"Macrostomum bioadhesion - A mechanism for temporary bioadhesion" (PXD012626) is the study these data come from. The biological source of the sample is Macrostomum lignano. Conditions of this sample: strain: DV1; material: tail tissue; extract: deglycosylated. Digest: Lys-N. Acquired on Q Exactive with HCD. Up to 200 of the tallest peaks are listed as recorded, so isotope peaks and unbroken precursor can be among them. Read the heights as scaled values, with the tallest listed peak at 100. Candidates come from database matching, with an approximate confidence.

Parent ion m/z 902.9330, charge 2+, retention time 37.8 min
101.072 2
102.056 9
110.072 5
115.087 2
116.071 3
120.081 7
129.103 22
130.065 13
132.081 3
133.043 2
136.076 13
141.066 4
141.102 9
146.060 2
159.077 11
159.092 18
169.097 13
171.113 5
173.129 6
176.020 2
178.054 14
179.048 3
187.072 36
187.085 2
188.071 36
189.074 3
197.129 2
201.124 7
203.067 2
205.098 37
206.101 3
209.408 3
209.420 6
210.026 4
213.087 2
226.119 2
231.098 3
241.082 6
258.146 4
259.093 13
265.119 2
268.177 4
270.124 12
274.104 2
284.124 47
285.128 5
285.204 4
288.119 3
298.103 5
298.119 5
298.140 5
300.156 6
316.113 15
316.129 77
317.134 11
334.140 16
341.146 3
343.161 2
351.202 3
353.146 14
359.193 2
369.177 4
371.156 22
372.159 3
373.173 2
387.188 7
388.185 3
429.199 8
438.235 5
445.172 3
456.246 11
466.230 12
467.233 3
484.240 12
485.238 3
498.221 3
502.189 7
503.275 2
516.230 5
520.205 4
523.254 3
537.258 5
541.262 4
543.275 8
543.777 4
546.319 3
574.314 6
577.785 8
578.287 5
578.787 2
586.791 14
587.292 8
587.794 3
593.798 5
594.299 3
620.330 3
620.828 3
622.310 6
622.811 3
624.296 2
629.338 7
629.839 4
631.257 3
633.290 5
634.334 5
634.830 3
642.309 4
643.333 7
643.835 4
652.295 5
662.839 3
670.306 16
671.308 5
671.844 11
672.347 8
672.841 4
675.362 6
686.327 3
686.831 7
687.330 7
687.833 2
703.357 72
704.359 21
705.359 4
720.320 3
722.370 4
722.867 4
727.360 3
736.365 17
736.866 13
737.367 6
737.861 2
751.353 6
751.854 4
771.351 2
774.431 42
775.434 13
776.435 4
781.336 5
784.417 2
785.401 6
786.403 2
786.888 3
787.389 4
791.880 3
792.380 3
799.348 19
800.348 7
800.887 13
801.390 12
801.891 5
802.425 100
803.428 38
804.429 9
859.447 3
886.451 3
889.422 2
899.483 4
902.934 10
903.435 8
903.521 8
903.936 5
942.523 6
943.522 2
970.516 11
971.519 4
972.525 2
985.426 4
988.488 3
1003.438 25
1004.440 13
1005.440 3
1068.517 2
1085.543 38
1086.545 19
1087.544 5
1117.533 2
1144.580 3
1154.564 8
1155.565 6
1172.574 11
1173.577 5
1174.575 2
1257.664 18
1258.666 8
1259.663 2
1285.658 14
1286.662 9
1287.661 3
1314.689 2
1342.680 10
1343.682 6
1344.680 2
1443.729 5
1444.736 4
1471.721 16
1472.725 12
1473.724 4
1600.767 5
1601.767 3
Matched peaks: y1 at 205.098; y2 at 334.140; y4 at 520.205; y5 at 633.290; y6 at 720.320; y9 at 1003.438; b2 at 285.204; b4 at 503.275; b5 at 574.314; b6 at 703.357; b7 at 802.425; b8 at 899.483; b9 at 970.516; b10 at 1085.543; b10²⁺ at 543.275; b11 at 1172.574; b11²⁺ at 586.791; b12 at 1285.658; b12²⁺ at 643.333; b13 at 1342.680; b13²⁺ at 671.844; b14 at 1471.721; b14²⁺ at 736.365; b15 at 1600.767; b15²⁺ at 800.887; y1-H2O at 187.085; y2-H2O at 316.129; y3-H2O at 445.172; y4-H2O at 502.189; y9-H2O at 985.426; b2-NH3 at 268.177; b6-NH3 at 686.327; b7-H2O at 784.417; b7-NH3 at 785.401; b10-NH3 at 1068.517; b11-H2O at 1154.564; b11-H2O²⁺ at 577.785; b12-H2O²⁺ at 634.334; b13-H2O²⁺ at 662.839; b14-H2O²⁺ at 727.360; b15-H2O²⁺ at 791.880; b15-NH3²⁺ at 792.380; a5 at 546.319; a6 at 675.362; a7 at 774.431; a9 at 942.523; a11 at 1144.580; a12 at 1257.664; a13 at 1314.689; a14 at 1443.729; parent²⁺ at 902.934; internal-SA-H2O at 141.066; internal-PA-CO at 141.102; internal-SA at 159.077; internal-PA at 169.097; internal-LG at 171.113; internal-SL-CO at 173.129; internal-AD at 187.072; internal-VP at 197.129; internal-SL at 201.124; internal-DS at 203.067; internal-EE-CO at 231.098; internal-EE-H2O at 241.082; internal-SLG at 258.146; internal-EE at 259.093; internal-ADS at 274.104; internal-PAD at 284.124; internal-SAE at 288.119; internal-GEE-H2O at 298.103; internal-AEV at 300.156; internal-GEE at 316.113; internal-PADS at 371.156; internal-DSLG at 373.173; internal-SAEV at 387.188; internal-LGEE at 429.199; internal-PADSL at 484.240; internal-PADSLG at 541.262; Imm-E at 102.056; Imm-W at 159.092; y1 13C at 206.101; internal-PAD 13C at 285.128; y2-H2O 13C at 317.134; internal-PADS 13C at 372.159; b10²⁺ 13C at 543.777; b11-H2O²⁺ 13C at 578.287; b11-H2O²⁺ 13C2 at 578.787; b11²⁺ 13C at 587.292; b11²⁺ 13C2 at 587.794; b12-H2O²⁺ 13C at 634.830; b12²⁺ 13C at 643.835; b13²⁺ 13C at 672.347; b6 13C at 704.359; b6 13C2 at 705.359; b14²⁺ 13C at 736.866; b14²⁺ 13C2 at 737.367; a7 13C at 775.434; a7 13C2 at 776.435; b7-NH3 13C at 786.403; b15²⁺ 13C at 801.390; b15²⁺ 13C2 at 801.891; b7 13C at 803.428; b7 13C2 at 804.429; parent²⁺ 13C at 903.435; parent²⁺ 13C2 at 903.936; a9 13C at 943.522; b9 13C at 971.519; b9 13C2 at 972.525; y9 13C at 1004.440; y9 13C2 at 1005.440; b10 13C at 1086.545; b10 13C2 at 1087.544; b11-H2O 13C at 1155.565; b11 13C at 1173.577; b11 13C2 at 1174.575; a12 13C at 1258.666; a12 13C2 at 1259.663; b12 13C at 1286.662; b12 13C2 at 1287.661; b13 13C at 1343.682; b13 13C2 at 1344.680; a14 13C at 1444.736; b14 13C at 1472.725; b14 13C2 at 1473.724; b15 13C at 1601.767
Candidate peptides:
  KRMSAEVPADSLGEEW	0.99
PTMs: none
Chemical formula: C77H121N21O27S
Calculated monoisotopic mass: 1803.8461 Da
Share of listed intensity explained: 75%
Cleavages seen: 13 of 15
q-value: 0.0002
Observed mass: 1803.851 Da